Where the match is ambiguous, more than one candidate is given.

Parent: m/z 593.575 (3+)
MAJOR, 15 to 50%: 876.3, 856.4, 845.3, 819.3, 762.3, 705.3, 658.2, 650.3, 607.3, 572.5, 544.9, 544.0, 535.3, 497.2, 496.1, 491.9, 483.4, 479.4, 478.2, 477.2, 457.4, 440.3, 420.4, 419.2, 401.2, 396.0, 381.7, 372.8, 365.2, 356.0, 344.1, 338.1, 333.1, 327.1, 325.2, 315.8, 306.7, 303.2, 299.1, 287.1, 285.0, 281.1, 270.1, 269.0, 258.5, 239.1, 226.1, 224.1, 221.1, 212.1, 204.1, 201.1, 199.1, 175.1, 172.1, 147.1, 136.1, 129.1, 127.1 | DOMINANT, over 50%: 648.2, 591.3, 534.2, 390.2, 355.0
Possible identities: {"[Gln->pyro-Glu]-QSAGPNS[Phospho]PTGGGGGGGSGGTR": 0.95, "[Gln->pyro-Glu]-QSAGPNSPT[Phospho]GGGGGGGSGGTR": 0.05}
These differ only in where the modification sits.
Modified residues: cyclisation to pyroglutamate on the N-terminus and phosphorylation on S7 | Elemental formula: C65H104N25O32P | Theoretical neutral mass: 1777.7017 Da | Matched intensity: 34% | Bonds covered: 14 of 20 | Protein: Zinc finger SWIM domain-containing protein 8 (Zswim8, Q3UHH1) | Taxon: Mus musculus | Measured neutral mass: 1777.703 Da | Order not fixed by the main ion series: Q1-S2, P5-T9, G19-T20
Marked peaks for the leading candidate:
175.1  y1
199.1  b2
239.1  y5^2+
270.1  b3
299.1  a4
327.1  b4
333.1  y3
381.7  y10^2+
390.2  y4
477.2  y5
534.2  y6
535.3  y6 iso1
591.3  y7
607.3  b7-98
648.2  y8
705.3  y9
762.3  y10
819.3  y11
876.3  y12

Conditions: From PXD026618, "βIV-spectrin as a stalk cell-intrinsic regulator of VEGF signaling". This one is from Mus musculus. Sample conditions: material: endothelial cells; extract: phosphopeptide enrichment, TiO2. Spectrometer: Orbitrap Fusion Lumos. The fragment scans are low resolution (about ±0.5 m/z).